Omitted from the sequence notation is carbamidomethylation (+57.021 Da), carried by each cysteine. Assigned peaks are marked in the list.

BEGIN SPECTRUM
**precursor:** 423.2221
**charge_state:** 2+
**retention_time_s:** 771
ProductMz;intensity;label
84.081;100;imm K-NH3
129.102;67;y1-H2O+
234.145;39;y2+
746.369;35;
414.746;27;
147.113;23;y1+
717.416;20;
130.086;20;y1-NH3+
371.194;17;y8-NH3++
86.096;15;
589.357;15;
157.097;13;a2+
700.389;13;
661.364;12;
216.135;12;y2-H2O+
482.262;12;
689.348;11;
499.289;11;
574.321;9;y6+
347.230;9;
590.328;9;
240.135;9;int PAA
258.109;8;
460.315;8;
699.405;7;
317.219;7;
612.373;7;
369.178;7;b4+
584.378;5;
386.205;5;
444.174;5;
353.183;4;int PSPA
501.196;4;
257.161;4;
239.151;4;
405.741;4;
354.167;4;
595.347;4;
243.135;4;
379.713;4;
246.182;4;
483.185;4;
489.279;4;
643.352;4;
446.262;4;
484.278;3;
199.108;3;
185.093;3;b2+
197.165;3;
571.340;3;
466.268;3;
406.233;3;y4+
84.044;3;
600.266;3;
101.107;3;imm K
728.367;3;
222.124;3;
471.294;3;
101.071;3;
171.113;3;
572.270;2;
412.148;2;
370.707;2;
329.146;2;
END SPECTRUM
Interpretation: SPSPAATSK, 99%
PTMs: none; Chemical formula: C35H60N10O14; Calculated mass: 844.4290 Da; Precursor mass error: +0.7 ppm; Cleavages seen: 6 of 8; Order not shown by the fragments: S1-P2, A6-T7

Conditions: In terms of species, the sample is from Lathyrus oleraceus. The sample: material: chloroplast membrane fraction; extract: sucrose gradient membrane fraction, in-gel tryptic digest. Protease for the digest: trypsin. Mass spectrometer used: Orbitrap Eclipse.